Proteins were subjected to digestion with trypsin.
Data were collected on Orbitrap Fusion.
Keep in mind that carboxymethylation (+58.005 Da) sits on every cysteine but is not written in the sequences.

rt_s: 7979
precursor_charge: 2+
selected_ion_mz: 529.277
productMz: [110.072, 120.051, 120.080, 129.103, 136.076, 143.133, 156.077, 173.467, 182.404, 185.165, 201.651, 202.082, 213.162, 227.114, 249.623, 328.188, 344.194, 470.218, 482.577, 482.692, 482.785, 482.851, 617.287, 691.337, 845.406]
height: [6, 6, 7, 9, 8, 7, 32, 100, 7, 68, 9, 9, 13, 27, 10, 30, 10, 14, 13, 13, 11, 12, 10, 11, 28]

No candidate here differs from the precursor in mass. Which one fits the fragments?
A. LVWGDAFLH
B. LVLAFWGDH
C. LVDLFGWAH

LVDLFGWAH, option C.

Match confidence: 99%
Fragment matches: 185.165 = a2, 156.077 = y1, 328.188 = b3, 845.406 = y7, 227.114 = y2, 470.218 = y4, 213.162 = b2, 617.287 = y5, 120.080 = imm. F, 110.072 = imm. H